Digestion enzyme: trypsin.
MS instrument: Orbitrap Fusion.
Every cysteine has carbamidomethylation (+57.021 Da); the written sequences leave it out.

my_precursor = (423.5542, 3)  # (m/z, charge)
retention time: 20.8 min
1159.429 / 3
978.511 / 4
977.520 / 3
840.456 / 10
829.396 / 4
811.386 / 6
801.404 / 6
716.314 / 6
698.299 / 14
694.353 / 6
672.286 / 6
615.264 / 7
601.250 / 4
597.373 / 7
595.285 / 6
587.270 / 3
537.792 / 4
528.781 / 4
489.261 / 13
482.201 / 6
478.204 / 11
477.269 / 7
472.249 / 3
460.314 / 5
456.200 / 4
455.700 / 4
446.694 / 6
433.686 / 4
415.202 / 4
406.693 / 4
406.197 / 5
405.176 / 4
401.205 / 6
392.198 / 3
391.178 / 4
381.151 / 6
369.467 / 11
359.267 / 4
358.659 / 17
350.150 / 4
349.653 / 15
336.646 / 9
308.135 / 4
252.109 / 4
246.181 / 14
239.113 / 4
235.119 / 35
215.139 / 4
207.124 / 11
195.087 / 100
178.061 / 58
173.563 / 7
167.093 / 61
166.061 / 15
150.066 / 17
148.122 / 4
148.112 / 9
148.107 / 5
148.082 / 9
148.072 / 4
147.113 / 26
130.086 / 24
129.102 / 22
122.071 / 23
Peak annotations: 147.113 y1 +K, 246.181 y2 +V, 359.267 y3 +L, 460.314 y4 +T, 597.373 y5 +H, 840.456 y7 +NE, 977.520 y8 +H, 489.261 y8^2+, 537.792 y9^2+ +P, 195.087 b2 +GH, 672.286 b6, 336.646 b6^2+, 405.176 b7^2+ +H, 455.700 b8^2+ +T, 129.102 y1-H2O, 130.086 y1-NH3, 528.781 y9-H2O^2+, 446.694 b8-H2O^2+, 167.093 a2, 207.124 internal HP-CO, 215.139 internal TL, 235.119 internal HP, 239.113 internal HT, 252.109 internal HN, 381.151 internal HNE, 478.204 internal PHNE, 482.201 internal NEHT, 615.264 internal PHNEH, 716.314 internal PHNEHT, 456.200 b8^2+ iso1
Rank 1: GHPHNEHTLVK - 0.99
PTMs: none | Chemical formula: C55H85N19O16 | Precursor mass error: -1.1 ppm | Intensity explained: 59% | Precursor neutral mass: 1267.641 Da